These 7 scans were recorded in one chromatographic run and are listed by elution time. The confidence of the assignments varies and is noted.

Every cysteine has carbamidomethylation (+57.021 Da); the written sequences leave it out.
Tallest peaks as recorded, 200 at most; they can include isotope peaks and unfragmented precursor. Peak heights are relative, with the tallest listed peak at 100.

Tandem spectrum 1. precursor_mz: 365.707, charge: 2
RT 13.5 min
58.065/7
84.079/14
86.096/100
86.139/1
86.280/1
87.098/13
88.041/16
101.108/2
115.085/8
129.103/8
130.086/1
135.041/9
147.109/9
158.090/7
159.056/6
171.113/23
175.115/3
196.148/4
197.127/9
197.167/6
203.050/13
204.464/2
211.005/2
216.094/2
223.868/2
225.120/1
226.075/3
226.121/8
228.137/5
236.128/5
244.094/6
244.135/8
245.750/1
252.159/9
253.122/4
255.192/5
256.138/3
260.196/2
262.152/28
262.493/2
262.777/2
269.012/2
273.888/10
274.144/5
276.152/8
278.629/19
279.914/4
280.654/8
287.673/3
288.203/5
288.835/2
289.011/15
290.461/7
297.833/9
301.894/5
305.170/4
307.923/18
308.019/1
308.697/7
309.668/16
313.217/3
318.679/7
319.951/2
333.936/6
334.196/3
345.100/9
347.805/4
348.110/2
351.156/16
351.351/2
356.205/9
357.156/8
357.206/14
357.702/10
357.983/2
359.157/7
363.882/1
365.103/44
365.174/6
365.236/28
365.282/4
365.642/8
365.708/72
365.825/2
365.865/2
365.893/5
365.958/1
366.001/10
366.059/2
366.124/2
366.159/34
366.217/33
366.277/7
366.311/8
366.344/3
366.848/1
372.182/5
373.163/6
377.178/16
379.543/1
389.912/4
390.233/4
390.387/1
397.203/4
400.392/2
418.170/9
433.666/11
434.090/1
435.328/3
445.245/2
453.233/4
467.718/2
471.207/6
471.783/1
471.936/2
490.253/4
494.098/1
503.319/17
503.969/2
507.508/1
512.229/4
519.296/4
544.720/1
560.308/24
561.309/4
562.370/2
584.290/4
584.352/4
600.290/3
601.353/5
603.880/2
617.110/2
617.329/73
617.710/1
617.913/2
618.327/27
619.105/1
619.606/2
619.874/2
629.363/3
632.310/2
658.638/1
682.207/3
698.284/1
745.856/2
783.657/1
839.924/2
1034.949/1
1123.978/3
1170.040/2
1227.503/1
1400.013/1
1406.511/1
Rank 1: unassigned

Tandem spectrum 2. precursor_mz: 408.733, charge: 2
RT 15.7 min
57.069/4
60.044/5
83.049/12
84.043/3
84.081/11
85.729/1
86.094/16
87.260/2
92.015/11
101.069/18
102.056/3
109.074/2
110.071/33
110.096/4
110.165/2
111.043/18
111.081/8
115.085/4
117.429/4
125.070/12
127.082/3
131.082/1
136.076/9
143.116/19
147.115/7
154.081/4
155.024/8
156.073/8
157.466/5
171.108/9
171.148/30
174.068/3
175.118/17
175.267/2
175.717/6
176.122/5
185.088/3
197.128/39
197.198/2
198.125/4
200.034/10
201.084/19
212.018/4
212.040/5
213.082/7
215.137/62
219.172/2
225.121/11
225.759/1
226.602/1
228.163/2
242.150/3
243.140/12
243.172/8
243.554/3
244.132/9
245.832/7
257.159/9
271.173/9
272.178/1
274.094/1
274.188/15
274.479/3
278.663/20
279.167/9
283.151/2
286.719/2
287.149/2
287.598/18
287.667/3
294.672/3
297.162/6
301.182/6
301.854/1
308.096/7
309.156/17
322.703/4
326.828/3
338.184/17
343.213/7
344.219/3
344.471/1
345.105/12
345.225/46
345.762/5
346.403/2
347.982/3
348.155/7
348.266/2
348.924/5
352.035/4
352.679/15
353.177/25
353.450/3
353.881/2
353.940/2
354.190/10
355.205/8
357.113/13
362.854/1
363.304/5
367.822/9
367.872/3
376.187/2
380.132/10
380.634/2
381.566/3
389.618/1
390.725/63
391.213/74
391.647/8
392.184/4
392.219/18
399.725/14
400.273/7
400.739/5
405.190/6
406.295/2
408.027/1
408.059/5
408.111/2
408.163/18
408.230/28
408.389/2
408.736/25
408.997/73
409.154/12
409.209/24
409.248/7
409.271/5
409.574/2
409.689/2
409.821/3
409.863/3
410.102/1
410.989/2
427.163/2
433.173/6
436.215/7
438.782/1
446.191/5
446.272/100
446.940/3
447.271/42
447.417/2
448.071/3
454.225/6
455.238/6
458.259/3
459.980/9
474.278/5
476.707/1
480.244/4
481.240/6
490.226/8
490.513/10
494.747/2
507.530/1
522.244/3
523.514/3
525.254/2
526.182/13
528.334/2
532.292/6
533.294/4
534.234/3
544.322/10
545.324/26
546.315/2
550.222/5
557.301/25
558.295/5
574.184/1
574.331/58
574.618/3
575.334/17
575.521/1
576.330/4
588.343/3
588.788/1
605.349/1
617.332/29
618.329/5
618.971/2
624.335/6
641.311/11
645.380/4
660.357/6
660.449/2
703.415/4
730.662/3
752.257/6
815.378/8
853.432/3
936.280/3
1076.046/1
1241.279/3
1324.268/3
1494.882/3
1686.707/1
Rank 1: not identified

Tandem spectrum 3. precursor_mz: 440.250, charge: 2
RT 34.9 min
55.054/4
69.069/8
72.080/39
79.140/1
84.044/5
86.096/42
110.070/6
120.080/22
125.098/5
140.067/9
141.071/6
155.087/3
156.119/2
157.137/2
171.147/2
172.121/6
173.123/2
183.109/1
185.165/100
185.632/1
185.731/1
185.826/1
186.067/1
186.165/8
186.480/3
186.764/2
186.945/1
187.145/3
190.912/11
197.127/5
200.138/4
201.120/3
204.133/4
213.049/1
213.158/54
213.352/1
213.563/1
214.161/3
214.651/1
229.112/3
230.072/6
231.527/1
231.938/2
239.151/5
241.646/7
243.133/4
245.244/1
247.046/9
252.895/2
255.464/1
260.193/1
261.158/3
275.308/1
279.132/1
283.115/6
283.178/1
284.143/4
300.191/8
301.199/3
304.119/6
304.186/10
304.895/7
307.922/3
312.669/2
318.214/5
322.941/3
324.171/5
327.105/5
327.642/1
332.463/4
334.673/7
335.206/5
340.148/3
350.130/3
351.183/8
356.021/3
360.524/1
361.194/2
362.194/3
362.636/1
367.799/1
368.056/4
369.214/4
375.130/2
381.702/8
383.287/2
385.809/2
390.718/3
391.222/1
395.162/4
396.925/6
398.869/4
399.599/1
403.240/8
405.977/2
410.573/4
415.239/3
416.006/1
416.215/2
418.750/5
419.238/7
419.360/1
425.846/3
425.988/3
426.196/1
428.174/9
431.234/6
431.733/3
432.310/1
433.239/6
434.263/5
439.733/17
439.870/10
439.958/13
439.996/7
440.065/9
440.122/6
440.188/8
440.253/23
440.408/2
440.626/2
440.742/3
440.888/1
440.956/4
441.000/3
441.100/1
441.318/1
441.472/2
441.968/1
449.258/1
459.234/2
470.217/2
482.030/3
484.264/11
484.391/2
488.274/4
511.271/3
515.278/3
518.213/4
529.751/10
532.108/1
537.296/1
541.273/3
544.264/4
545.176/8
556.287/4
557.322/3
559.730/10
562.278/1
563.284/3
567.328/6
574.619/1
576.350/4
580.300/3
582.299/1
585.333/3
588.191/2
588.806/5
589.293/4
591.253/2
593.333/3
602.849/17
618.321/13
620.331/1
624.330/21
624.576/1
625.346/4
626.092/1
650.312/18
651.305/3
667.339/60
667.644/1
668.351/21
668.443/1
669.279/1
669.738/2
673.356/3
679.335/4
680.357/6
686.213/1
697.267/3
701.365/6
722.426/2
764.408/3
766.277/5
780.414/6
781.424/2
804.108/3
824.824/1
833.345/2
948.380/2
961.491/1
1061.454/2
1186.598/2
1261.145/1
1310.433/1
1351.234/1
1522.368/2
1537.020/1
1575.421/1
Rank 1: no peptide assigned

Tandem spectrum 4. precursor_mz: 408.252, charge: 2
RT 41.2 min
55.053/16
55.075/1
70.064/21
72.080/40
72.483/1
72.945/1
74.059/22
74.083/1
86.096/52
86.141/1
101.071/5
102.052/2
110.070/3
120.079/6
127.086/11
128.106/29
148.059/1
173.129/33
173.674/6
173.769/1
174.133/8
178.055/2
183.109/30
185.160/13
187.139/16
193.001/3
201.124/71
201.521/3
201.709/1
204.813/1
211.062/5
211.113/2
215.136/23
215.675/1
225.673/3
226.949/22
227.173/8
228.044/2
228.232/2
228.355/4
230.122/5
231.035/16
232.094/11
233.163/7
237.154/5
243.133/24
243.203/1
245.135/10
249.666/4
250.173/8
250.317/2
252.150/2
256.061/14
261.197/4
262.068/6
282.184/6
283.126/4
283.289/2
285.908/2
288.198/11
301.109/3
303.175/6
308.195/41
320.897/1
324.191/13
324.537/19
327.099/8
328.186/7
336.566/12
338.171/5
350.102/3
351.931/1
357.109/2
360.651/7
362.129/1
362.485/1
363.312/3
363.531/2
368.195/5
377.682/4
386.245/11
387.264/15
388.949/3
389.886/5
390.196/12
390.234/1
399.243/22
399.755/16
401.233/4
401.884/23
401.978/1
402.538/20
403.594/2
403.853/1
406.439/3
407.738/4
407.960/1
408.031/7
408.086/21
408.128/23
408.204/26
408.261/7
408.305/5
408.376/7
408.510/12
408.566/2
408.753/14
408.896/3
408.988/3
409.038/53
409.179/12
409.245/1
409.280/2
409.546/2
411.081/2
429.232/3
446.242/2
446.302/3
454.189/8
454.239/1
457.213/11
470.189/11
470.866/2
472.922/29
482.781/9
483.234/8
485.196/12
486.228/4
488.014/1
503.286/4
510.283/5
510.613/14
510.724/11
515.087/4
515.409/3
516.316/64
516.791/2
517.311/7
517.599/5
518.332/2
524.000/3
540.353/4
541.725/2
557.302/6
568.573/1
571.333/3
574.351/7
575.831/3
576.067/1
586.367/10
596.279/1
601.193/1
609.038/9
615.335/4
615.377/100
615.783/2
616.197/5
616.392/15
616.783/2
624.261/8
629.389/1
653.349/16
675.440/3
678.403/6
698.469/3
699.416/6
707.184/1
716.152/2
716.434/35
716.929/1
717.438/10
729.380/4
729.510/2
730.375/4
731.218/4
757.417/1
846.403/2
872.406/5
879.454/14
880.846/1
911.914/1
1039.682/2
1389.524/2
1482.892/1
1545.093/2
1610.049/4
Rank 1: VTVEVLR 65%
Fragment ions:
  72.080 immonium V
  74.059 immonium T
  86.096 immonium L/I
  173.129 a2
  174.133 a2 M+1
  183.109 b2-H2O
  201.124 b2
  282.184 b3-H2O
  288.198 y2
  308.195 y5²⁺
  328.186 internal VEV
  387.264 y3
  399.243 precursor-H2O²⁺
  429.232 b4
  510.283 b5-H2O
  516.316 y4
  615.377 y5
  699.416 y6-NH3
  716.434 y6
  717.438 y6 M+1

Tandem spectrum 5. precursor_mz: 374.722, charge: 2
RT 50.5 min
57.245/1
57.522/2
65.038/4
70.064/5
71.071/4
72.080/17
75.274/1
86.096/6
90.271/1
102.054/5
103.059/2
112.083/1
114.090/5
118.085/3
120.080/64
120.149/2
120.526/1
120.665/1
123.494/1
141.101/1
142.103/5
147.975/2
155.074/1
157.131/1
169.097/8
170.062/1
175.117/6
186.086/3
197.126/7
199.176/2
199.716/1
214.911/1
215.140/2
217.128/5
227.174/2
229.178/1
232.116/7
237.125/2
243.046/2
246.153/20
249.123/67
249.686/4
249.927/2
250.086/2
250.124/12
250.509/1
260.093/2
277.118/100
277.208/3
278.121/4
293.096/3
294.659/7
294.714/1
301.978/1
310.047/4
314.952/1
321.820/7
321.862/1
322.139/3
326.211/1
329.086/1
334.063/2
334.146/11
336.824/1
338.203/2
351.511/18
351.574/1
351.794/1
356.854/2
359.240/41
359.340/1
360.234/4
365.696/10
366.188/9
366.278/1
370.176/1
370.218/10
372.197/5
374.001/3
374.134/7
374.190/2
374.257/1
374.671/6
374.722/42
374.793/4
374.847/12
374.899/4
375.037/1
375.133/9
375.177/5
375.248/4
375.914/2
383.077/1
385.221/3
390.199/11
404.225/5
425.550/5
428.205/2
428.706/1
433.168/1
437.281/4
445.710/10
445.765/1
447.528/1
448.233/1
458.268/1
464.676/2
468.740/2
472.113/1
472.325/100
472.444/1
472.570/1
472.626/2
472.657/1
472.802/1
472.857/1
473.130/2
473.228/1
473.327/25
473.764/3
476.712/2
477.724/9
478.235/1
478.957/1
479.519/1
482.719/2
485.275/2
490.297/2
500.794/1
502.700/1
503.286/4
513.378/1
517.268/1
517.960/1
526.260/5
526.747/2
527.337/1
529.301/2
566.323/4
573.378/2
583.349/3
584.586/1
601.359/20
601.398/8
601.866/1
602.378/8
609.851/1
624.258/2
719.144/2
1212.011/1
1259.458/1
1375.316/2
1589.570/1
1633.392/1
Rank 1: no reliable match

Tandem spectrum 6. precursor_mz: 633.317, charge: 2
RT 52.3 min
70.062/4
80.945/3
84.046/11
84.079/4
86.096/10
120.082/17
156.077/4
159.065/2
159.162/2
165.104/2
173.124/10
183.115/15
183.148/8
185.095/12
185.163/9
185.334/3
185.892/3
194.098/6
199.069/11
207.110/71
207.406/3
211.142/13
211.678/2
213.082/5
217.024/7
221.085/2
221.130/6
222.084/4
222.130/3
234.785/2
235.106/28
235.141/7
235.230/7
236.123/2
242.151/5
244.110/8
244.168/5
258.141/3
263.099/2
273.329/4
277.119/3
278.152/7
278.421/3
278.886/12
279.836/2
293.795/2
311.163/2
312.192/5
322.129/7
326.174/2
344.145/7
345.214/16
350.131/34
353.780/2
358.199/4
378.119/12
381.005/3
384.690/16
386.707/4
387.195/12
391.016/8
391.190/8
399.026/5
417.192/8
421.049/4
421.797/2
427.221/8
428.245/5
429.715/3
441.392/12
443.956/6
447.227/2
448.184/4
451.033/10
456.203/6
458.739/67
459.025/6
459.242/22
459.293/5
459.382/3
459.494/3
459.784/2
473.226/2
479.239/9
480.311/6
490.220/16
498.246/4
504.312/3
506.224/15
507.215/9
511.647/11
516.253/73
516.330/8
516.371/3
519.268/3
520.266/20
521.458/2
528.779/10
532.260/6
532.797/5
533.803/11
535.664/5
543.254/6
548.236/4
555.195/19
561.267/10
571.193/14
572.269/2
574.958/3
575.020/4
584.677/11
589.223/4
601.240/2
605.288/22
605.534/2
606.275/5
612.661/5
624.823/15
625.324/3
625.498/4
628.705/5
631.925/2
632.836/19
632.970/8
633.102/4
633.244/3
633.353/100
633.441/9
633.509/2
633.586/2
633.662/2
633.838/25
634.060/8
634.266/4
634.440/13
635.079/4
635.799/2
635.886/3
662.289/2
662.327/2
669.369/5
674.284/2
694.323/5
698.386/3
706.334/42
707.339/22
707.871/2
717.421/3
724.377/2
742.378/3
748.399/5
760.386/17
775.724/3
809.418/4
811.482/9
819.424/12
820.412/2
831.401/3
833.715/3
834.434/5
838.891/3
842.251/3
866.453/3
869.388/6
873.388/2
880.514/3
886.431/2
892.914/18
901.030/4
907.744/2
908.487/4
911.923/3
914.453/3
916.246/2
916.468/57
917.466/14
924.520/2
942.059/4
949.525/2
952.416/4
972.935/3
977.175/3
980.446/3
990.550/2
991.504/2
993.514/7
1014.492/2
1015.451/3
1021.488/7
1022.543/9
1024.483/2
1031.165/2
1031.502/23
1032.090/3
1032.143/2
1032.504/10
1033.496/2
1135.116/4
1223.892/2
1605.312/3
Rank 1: unknown

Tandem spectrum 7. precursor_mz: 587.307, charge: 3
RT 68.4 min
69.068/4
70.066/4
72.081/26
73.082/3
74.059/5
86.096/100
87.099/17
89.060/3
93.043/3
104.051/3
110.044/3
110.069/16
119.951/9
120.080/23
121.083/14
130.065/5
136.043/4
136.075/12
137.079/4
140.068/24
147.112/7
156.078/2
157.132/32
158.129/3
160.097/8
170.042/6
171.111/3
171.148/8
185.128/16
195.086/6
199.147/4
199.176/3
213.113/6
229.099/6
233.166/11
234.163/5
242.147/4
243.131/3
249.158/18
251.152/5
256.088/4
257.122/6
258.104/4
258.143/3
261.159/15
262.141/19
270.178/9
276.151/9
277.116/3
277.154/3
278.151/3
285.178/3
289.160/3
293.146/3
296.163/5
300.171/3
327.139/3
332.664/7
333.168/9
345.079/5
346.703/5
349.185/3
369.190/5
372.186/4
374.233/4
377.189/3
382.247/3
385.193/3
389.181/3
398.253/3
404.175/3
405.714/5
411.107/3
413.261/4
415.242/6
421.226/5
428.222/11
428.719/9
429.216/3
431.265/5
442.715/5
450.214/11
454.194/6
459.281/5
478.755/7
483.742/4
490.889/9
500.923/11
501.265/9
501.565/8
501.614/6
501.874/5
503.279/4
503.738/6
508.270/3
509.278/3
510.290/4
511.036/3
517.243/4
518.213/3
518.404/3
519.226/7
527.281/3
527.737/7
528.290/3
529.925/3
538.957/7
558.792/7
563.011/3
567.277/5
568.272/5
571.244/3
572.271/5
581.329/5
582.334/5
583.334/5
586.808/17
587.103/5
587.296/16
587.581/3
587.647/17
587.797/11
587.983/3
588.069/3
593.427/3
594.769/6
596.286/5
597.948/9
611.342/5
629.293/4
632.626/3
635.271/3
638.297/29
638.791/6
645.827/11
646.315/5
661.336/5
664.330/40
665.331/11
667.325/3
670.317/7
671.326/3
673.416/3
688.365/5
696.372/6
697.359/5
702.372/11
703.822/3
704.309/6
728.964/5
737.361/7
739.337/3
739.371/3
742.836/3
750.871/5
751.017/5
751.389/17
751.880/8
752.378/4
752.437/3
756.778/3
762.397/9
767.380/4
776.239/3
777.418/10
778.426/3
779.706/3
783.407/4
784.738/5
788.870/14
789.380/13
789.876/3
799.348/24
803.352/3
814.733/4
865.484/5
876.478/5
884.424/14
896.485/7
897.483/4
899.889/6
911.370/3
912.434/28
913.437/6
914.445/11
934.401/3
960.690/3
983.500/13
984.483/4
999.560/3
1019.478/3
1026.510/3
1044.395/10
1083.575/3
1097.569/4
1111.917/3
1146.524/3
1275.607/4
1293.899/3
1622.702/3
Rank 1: GTLHVNDFVIPYQEK 85%
Intensity explained: 25% | Residues the ladder does not order: G1-D7, Y12-Q13
Fragment ions:
  70.066 immonium P
  72.081 immonium V
  74.059 y1²⁺
  86.096 immonium L/I
  87.099 immonium L/I M+1
  110.069 immonium H
  120.080 immonium F
  136.075 immonium Y
  147.112 y1
  258.143 y2-H2O
  276.151 y2
  277.154 y2 M+1
  332.664 y5²⁺
  389.181 internal PYQ
  442.715 b8²⁺
  483.742 b9-NH3²⁺
  503.279 y8-H2O²⁺
  567.277 y4
  646.315 y5-H2O
  664.330 y5
  665.331 y5 M+1
  737.361 b7
  777.418 y6
  778.426 y6 M+1
  876.478 y7
  884.424 b8
  983.500 b9

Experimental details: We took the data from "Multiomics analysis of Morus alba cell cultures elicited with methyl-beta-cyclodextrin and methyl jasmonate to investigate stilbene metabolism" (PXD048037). Sample organism: Morus alba. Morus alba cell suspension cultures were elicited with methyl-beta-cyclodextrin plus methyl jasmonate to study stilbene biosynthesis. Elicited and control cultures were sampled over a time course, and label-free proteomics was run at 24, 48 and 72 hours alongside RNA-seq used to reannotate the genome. Sample conditions: material: suspension culture cells; extract: total protein, phenol extraction, tryptic digest. For digestion, trypsin was used. The mass spectrometer used was 6550 iFunnel Q-TOF LC/MS, with CID as the fragmentation method.